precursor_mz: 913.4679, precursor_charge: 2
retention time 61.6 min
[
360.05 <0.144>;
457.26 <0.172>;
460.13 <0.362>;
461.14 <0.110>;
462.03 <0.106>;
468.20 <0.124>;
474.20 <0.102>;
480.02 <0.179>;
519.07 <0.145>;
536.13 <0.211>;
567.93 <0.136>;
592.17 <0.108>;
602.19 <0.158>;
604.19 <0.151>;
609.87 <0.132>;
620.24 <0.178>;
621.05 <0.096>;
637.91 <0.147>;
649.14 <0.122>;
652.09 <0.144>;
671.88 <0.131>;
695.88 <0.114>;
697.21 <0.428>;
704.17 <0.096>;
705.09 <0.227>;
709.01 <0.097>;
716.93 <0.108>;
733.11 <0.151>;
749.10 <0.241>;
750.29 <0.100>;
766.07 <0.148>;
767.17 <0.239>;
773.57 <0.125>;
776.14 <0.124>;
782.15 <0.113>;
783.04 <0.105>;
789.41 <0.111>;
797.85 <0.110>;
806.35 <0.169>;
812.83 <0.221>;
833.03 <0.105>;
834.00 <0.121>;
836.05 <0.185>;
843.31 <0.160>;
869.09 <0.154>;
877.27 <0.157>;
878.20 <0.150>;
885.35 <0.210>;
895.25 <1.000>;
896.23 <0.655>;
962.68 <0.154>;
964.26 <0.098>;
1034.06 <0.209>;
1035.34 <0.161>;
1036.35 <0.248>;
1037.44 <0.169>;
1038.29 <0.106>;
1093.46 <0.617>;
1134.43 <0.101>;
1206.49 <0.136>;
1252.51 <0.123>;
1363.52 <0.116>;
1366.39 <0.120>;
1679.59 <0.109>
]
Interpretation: GAYITNLSVTTTM[+15.9949]GPGVK - fairly high, 90%
PTMs: oxidation on M13 | Elemental formula: C79H132N20O27S | Monoisotopic mass: 1824.9292 Da | Precursor neutral mass: 1824.921 Da | Stretches of unproven order: G1-N6, S8-T10, G14-K18
Fragment ions:
457.26 y5
604.19 y6
806.35 y8
1093.46 y11
1206.49 y12
620.24 b6
602.19 b6-H2O
592.17 a6
621.05 b6 13C

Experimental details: Cleaved with trypsin. Acquisition: CID on Orbitrap Fusion Lumos. Fragment tolerance: 0.5 m/z.